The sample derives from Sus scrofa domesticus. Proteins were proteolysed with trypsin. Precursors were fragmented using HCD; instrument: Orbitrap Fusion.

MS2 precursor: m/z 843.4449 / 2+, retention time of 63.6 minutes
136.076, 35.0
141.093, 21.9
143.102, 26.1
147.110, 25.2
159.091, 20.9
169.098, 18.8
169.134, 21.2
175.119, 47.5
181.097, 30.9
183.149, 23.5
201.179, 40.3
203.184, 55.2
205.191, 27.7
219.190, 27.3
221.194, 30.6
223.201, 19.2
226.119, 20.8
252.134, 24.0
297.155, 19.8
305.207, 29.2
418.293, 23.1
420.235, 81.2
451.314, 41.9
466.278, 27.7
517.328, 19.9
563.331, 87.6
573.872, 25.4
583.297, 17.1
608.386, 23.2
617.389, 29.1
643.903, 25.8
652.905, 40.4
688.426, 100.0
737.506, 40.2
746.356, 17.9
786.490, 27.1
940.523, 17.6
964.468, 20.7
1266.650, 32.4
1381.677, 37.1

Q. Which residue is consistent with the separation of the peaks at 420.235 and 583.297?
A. They sit 163.062 apart, and that matches tyrosine (Y) (residue mass 163.063).

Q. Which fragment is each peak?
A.
immonium Y: 136.076
y1: 175.119
b1: 420.235
b2: 583.297
b3: 746.356
y8: 940.523
b5: 964.468
y10: 1266.650

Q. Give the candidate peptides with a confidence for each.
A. {"[+304.2054]-DYYFALAYTVR": "near certain, 99%"}